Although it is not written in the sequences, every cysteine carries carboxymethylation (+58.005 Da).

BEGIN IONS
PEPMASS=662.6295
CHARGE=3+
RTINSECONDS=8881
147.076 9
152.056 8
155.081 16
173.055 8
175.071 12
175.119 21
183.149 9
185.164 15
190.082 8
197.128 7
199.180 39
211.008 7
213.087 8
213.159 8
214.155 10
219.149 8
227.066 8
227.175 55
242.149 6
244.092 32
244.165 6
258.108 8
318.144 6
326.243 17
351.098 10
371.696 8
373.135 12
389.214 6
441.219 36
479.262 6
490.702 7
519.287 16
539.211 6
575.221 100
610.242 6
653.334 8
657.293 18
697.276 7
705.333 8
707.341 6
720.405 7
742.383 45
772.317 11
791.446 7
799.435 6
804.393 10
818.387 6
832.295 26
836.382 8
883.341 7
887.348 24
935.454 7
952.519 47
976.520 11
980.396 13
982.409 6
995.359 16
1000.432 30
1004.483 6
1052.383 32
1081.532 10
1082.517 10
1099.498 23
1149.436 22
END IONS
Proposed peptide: KELAGGDFTSPDASASSCGK
Certainty: probable
Mods: only the fixed ones
Calculated mass: 1984.8684 Da
Intensity explained: 5%
Bond coverage: 5 of 19
From protein: Neurabin-1 (PPP1R9A, A0A2R8M552)
Organism: Callithrix jacchus
Order not shown by the fragments: K1-S10, D12-A13, S16-K20
Fragment assignments:
490.70  y10++
539.21  y5+
610.24  y6+
697.28  y7+
883.34  y9+
980.40  y10+

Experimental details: The study's record names Callithrix jacchus and Mus musculus. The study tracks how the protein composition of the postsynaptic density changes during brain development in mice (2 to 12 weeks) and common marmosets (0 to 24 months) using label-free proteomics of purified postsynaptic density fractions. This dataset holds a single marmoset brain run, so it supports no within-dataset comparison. Recorded for this sample: health: normal; time: adult; extract: postsynaptic density fraction. Protein digestion was performed with trypsin. For these measurements the instrument was Q Exactive HF-X and fragmentation was done by HCD.